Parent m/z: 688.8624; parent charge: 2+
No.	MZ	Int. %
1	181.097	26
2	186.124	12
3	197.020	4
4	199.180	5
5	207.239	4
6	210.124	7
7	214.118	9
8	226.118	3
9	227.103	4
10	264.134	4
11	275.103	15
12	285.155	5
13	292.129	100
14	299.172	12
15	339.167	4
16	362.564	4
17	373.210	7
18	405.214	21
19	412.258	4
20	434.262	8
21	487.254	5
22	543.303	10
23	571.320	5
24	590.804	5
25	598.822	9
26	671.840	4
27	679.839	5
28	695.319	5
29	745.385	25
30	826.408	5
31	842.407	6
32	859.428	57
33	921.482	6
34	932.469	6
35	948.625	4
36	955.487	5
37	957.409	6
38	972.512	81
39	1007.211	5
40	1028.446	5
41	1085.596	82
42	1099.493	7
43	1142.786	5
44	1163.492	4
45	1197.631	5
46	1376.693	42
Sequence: YQILNSSHSSLK [secure]
Modified residues: none; Theoretical neutral mass: 1375.7096 Da; Explained intensity: 65%; Backbone bonds with an ion: 6 of 11; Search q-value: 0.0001; Source protein: Intracellular protein transport protein USO1 (USO1, P25386); Protein's organism: Saccharomyces cerevisiae; Observed mass: 1375.710 Da; Residues whose order the peaks leave open: Y1-Q2, S9-K12
Fragment matches:
  292.129 b2
  1085.596 y10
  972.512 y9
  859.428 y8
  745.385 y7
  405.214 b3
  275.103 b2-NH3
  543.303 y10++
  598.822 y11-NH3++
  434.262 y4
  842.407 y8-NH3
  571.320 y5
  955.487 y9-NH3
  264.134 a2

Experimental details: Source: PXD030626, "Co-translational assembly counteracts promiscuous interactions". The sample was sourced from Saccharomyces cerevisiae. Sample details: material: affinity pull-down eluate. Digest: trypsin. Instrument used: Orbitrap Fusion Lumos. Note that fragments of known charge are reported as if singly charged.